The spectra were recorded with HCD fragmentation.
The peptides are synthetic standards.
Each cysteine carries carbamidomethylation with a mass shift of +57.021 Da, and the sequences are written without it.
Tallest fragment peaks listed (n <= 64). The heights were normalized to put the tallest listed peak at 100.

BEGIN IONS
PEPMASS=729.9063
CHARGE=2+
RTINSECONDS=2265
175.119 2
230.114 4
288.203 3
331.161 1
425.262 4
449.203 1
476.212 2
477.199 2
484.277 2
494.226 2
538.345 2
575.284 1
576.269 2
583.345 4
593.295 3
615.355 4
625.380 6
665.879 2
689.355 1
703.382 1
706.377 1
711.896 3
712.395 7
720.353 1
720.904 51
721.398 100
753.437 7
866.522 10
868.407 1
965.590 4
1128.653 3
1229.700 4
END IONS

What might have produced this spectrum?
QTTYVLQSLHLR
Conf.: high, 99%

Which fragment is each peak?
y1: 175.119
y2: 288.203
y3: 425.262
y4: 538.345
y5: 625.380
y6: 753.437
y7: 866.522
y8: 965.590
y9: 1128.653
y10: 1229.700
y10++: 615.355
y11++: 665.879
b2: 230.114
b3: 331.161
b4: 494.226
b5: 593.295
b6: 706.377
b4-H2O: 476.212
b4-NH3: 477.199
b5-H2O: 575.284
b5-NH3: 576.269
b6-NH3: 689.355
precursor-H2O++: 720.904
precursor-NH3++: 721.398

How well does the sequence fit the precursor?
Referenced to the computed m/z of 729.9068, the error is -0.7 ppm.

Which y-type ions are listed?
y1, y2, y3, y4, y5, y6, y7, y8, y9, y10 and y11.

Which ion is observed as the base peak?
Ion: precursor-NH3++. m/z: 721.398. Corresponds to the whole peptide after loss of ammonia.

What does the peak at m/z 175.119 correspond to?
m/z 175.119 is y1: the last residue (R), charge 1+.